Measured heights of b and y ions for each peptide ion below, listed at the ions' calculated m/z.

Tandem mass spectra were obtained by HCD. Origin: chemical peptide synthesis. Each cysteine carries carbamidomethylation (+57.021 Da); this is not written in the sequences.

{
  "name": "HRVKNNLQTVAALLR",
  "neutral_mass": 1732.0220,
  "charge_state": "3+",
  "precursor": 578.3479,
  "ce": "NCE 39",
  "peak_list": {"175.119": [100, "y1+"],"261.169": [3, "b4++"],"288.203": [11, "y2+"],"294.167": [28, "b2+"],"318.190": [10, "b5++"],"375.212": [28, "b6++"],"393.236": [10, "b3+"],"401.287": [8, "y3+"],"431.754": [27, "b7++"],"472.324": [25, "y4+"],"495.783": [5, "b8++"],"521.331": [11, "b4+"],"543.361": [83, "y5+"],"546.307": [7, "b9++"],"635.374": [9, "b5+"],"642.430": [49, "y6+"],"743.477": [91, "y7+"],"749.417": [22, "b6+"],"862.501": [7, "b7+"],"871.536": [47, "y8+"],"984.620": [6, "y9+"]}
}

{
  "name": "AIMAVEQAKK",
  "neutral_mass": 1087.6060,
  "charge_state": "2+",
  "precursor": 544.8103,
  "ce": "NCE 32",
  "peak_list": {"147.113": [10, "y1+"],"185.128": [43, "b2+"],"275.208": [6, "y2+"],"316.169": [17, "b3+"],"346.245": [7, "y3+"],"351.711": [4, "y6++"],"387.206": [8, "b4+"],"452.750": [45, "y8++"],"474.303": [9, "y4+"],"486.274": [1, "b5+"],"509.292": [6, "y9++"],"603.346": [26, "y5+"],"702.414": [40, "y6+"],"743.376": [1, "b7+"],"773.452": [70, "y7+"],"814.413": [1, "b8+"],"904.492": [100, "y8+"],"1017.576": [1, "y9+"]}
}

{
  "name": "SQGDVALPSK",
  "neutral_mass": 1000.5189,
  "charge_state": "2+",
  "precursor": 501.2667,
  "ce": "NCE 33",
  "peak_list": {"147.113": [8, "y1+"],"216.098": [42, "b2+"],"234.145": [8, "y2+"],"258.163": [1, "y5++"],"273.119": [4, "b3+"],"307.697": [1, "y6++"],"331.198": [100, "y3+"],"388.146": [5, "b4+"],"444.282": [14, "y4+"],"457.751": [1, "y9++"],"487.215": [1, "b5+"],"515.319": [15, "y5+"],"558.252": [1, "b6+"],"614.387": [11, "y6+"],"671.336": [1, "b7+"],"729.414": [6, "y7+"],"786.436": [59, "y8+"],"855.421": [1, "b9+"]}
}

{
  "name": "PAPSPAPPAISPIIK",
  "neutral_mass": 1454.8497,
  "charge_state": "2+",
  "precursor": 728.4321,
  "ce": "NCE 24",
  "peak_list": {"147.113": [4, "y1+"],"169.097": [9, "b2+"],"260.197": [2, "y2+"],"266.150": [2, "b3+"],"353.182": [29, "b4+"],"450.235": [2, "b5+"],"468.300": [19, "y9++"],"470.334": [2, "y4+"],"521.272": [10, "b6+"],"552.345": [28, "y11++"],"557.366": [3, "y5+"],"595.861": [4, "y12++"],"618.325": [1, "b7+"],"644.387": [100, "y13++"],"679.906": [10, "y14++"],"838.540": [3, "y8+"],"899.499": [2, "b10+"],"935.592": [27, "y9+"],"986.531": [2, "b11+"],"1006.630": [2, "y10+"],"1103.682": [21, "y11+"],"1190.714": [3, "y12+"],"1196.667": [2, "b13+"],"1287.767": [6, "y13+"],"1309.751": [1, "b14+"]}
}

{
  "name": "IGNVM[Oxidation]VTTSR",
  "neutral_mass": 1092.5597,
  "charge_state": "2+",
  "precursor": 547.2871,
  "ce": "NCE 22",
  "peak_list": {"171.113": [10, "b2+"],"175.119": [4, "y1+"],"262.151": [7, "y2+"],"285.156": [33, "b3+"],"355.679": [2, "y6++"],"363.199": [19, "y3+"],"384.224": [31, "b4+"],"405.213": [9, "y7++"],"462.234": [51, "y8++"],"464.246": [46, "y4+"],"490.745": [26, "y9++"],"531.260": [17, "b5+"],"563.315": [46, "y5+"],"630.328": [15, "b6+"],"710.350": [100, "y6+"],"731.376": [7, "b7+"],"809.419": [27, "y7+"],"832.423": [1, "b8+"],"919.455": [1, "b9+"],"923.461": [13, "y8+"],"980.483": [31, "y9+"]}
}

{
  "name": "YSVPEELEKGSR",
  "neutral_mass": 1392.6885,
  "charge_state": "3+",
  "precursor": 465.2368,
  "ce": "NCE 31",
  "peak_list": {"175.119": [1, "y1+"],"224.137": [1, "y4++"],"251.103": [9, "b2+"],"262.151": [1, "y2+"],"288.659": [1, "y5++"],"319.172": [4, "y3+"],"345.201": [1, "y6++"],"350.171": [1, "b3+"],"409.722": [3, "y7++"],"447.267": [6, "y4+"],"474.243": [5, "y8++"],"522.770": [100, "y9++"],"572.304": [9, "y10++"],"576.310": [6, "y5+"],"615.820": [3, "y11++"],"689.394": [6, "y6+"],"818.437": [10, "y7+"],"947.479": [7, "y8+"],"1044.532": [6, "y9+"]}
}

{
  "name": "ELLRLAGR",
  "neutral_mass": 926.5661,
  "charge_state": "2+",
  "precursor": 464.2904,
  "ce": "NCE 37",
  "peak_list": {"175.119": [63, "y1+"],"232.140": [22, "y2+"],"243.134": [43, "b2+"],"286.685": [7, "y5++"],"303.178": [51, "y3+"],"343.227": [18, "y6++"],"356.218": [4, "b3+"],"399.769": [64, "y7++"],"416.262": [100, "y4+"],"512.319": [31, "b4+"],"572.363": [4, "y5+"],"625.403": [26, "b5+"],"696.440": [12, "b6+"],"753.462": [23, "b7+"]}
}